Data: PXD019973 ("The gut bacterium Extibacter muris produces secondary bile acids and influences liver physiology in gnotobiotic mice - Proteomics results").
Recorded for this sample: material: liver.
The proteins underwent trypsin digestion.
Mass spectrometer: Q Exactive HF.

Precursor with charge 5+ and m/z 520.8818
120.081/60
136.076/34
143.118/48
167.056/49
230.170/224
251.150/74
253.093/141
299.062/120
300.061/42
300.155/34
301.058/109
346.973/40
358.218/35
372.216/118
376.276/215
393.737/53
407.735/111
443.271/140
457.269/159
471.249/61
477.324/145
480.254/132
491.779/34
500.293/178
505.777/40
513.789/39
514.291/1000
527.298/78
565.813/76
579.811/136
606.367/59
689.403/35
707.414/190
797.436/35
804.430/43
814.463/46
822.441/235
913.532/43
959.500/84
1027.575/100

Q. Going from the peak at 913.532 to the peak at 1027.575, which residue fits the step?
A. With a residue mass of 114.043, asparagine (N) matches the gap of 114.043.

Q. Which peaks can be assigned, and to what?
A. cleaved tag at 230.170 | internal IH at 251.150 | internal HD at 253.093 | internal VEA at 300.155 | b4++ at 372.216 | y1+ at 376.276 | b5++ at 407.735 | b6++ at 457.269 | y6-H2O++ at 471.249 | y2+ at 477.324 | y6++ at 480.254 | b7-NH3++ at 505.777 | b7++ at 514.291 | b8++ at 579.811 | y3+ at 606.367 | y4-H2O+ at 689.403 | y4+ at 707.414 | b5-NH3+ at 797.436 | y5-H2O+ at 804.430 | b5+ at 814.463 | y5+ at 822.441 | b6+ at 913.532 | y6+ at 959.500 | b7+ at 1027.575

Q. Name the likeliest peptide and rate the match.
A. [TMT6plex]-ERVEAVNMAEGIIHDTETK[TMT6plex]
Estimated confidence: very strong
Competing matches: none found

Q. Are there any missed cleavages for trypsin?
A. Missed sites: 1, after R2.

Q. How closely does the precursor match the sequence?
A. Computed m/z 520.8809, giving +1.7 ppm error.